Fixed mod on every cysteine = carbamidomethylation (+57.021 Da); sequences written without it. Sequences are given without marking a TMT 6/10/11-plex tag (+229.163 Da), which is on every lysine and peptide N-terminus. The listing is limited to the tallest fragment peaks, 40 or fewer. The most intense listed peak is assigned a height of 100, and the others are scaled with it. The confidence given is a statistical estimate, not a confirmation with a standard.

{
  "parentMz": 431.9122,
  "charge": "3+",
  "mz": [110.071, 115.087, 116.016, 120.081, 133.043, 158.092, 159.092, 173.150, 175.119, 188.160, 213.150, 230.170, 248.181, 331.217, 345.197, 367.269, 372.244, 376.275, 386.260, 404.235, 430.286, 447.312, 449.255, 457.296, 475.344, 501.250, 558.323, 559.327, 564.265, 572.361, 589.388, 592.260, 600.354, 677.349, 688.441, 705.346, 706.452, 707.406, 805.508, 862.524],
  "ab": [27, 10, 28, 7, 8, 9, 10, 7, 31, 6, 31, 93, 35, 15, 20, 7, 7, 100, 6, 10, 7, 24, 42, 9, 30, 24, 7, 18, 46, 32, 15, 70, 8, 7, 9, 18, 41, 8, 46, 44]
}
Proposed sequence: DSCLNVK [0.98]
Formula: C49[13C]8H98N12[15N]2O17S | Matched intensity: 46% | From protein: von Willebrand factor A domain-containing protein 5A (VWA5A, O00534) | Residues: 161-167 | Taxon: Homo sapiens | Observed mass: 1292.715 Da
Peaks accounted for:
  133.043 imm. C(cam)
  230.170 cleaved tag
  345.197 b1
  376.275 y1
  404.235 a2
  475.344 y2
  564.265 a3
  572.361 y3-NH3
  589.388 y3
  592.260 b3
  677.349 a4
  705.346 b4

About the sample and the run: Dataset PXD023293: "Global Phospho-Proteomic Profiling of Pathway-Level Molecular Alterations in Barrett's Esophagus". Species of origin: Homo sapiens. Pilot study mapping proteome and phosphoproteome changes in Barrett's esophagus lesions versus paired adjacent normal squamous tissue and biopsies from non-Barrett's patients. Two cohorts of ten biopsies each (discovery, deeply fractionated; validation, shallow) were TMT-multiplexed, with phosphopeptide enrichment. Sample conditions: material: esophageal biopsy; multiplexed: Barrett's esophagus, paired adjacent normal and non-Barrett's control biopsies. For digestion, trypsin was used. MS instrument: Q Exactive HF-X. Where isotope peaks gave a fragment's charge, it was converted to its singly charged m/z.